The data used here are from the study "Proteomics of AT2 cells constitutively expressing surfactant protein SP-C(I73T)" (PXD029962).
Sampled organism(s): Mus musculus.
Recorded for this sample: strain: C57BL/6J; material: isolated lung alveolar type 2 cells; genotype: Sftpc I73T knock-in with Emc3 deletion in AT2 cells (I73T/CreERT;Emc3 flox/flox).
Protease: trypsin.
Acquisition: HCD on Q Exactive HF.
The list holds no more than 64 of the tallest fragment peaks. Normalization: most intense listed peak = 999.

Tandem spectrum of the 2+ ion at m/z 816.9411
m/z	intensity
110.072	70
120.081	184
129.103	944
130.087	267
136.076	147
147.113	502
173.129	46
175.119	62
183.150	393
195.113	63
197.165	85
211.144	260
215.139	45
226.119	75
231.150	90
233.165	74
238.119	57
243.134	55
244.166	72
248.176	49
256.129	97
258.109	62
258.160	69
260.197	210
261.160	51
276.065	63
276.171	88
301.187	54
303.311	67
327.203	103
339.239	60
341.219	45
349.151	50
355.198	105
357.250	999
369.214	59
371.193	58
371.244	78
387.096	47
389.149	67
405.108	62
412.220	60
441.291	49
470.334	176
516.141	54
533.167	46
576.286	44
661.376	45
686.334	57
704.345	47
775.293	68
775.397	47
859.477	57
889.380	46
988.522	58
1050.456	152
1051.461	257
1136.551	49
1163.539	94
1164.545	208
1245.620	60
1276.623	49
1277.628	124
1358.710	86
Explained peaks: 147.113 y1+ +K, 260.197 y2+ +L, 357.250 y3+ +P, 470.334 y4+ +L, 276.171 b2+ +KF, 775.397 b6+, 1050.456 b8+ +C[+57.0215]D, 1163.539 b9+ +I, 1276.623 b10+ +L, 129.103 y1-H2O+, 130.087 y1-NH3+, 339.239 y3-H2O+, 258.160 b2-H2O+, 371.244 b3-H2O+, 248.176 a2+, 371.193 internal LEQ, 387.096 internal EC[+57.0215]D-H2O, 389.149 internal C[+57.0215]DI, 405.108 internal EC[+57.0215]D, 533.167 internal QEC[+57.0215]D, 120.081 imm(F)
First choice: KFLEQEC[+57.0215]DILPLK
ID confidence: secure
Mods: carbamidomethylation on C7
Formula: C74H121N17O22S
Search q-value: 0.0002
From protein: Pulmonary surfactant-associated protein B (Sftpb, P50405)
Position in protein: 93-105
Taxon: Mus musculus
Precursor neutral mass: 1631.868 Da
Order not fixed by the main ion series: K1-F2, L3-E6, C7-D8